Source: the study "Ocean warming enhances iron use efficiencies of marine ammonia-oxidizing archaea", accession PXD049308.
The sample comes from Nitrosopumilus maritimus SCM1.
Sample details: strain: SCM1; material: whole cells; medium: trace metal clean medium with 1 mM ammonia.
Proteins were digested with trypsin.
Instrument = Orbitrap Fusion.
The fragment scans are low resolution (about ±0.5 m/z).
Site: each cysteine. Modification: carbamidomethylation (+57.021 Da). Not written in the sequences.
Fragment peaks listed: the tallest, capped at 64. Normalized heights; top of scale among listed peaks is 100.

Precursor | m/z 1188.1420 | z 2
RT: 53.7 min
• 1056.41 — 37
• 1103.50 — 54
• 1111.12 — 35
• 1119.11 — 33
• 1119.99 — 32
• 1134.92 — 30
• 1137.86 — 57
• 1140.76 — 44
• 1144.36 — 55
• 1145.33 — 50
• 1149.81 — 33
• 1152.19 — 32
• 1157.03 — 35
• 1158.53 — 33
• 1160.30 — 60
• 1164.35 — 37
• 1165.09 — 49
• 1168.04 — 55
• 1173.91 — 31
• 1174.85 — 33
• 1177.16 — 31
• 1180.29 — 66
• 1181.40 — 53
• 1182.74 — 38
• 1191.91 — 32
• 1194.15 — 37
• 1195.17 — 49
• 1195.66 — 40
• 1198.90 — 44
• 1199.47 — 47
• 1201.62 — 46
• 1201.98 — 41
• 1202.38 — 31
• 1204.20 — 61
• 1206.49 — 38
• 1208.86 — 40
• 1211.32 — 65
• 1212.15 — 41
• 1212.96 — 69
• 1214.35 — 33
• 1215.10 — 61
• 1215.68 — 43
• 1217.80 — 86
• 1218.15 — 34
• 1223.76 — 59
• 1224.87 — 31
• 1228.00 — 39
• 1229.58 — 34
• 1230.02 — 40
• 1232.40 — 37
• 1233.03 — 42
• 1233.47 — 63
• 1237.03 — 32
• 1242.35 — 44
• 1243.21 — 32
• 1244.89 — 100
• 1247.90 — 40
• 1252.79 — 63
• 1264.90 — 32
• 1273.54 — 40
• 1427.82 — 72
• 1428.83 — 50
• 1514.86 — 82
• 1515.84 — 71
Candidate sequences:
#1 AVFVETTISPATIEALTAAVQDK	60%
Precursor neutral mass: 2374.269 Da
Peak assignments:
• 1056.41 — 37 "n/a"
• 1103.50 — 54 "n/a"
• 1111.12 — 35 "n/a"
• 1119.11 — 33 "n/a"
• 1119.99 — 32 "n/a"
• 1134.92 — 30 "n/a"
• 1137.86 — 57 "n/a"
• 1140.76 — 44 "n/a"
• 1144.36 — 55 "n/a"
• 1145.33 — 50 "n/a"
• 1149.81 — 33 "n/a"
• 1152.19 — 32 "n/a"
• 1157.03 — 35 "n/a"
• 1158.53 — 33 "y11"
• 1160.30 — 60 "n/a"
• 1164.35 — 37 "n/a"
• 1165.09 — 49 "n/a"
• 1168.04 — 55 "n/a"
• 1173.91 — 31 "n/a"
• 1174.85 — 33 "n/a"
• 1177.16 — 31 "n/a"
• 1180.29 — 66 "n/a"
• 1181.40 — 53 "n/a"
• 1182.74 — 38 "n/a"
• 1191.91 — 32 "n/a"
• 1194.15 — 37 "n/a"
• 1195.17 — 49 "n/a"
• 1195.66 — 40 "n/a"
• 1198.90 — 44 "n/a"
• 1199.47 — 47 "n/a"
• 1201.62 — 46 "n/a"
• 1201.98 — 41 "n/a"
• 1202.38 — 31 "n/a"
• 1204.20 — 61 "n/a"
• 1206.49 — 38 "n/a"
• 1208.86 — 40 "n/a"
• 1211.32 — 65 "n/a"
• 1212.15 — 41 "n/a"
• 1212.96 — 69 "n/a"
• 1214.35 — 33 "n/a"
• 1215.10 — 61 "n/a"
• 1215.68 — 43 "n/a"
• 1217.80 — 86 "n/a"
• 1218.15 — 34 "n/a"
• 1223.76 — 59 "n/a"
• 1224.87 — 31 "n/a"
• 1228.00 — 39 "n/a"
• 1229.58 — 34 "n/a"
• 1230.02 — 40 "n/a"
• 1232.40 — 37 "n/a"
• 1233.03 — 42 "n/a"
• 1233.47 — 63 "n/a"
• 1237.03 — 32 "n/a"
• 1242.35 — 44 "n/a"
• 1243.21 — 32 "n/a"
• 1244.89 — 100 "n/a"
• 1247.90 — 40 "n/a"
• 1252.79 — 63 "n/a"
• 1264.90 — 32 "n/a"
• 1273.54 — 40 "n/a"
• 1427.82 — 72 "y14"
• 1428.83 — 50 "y14+i"
• 1514.86 — 82 "y15"
• 1515.84 — 71 "y15+i"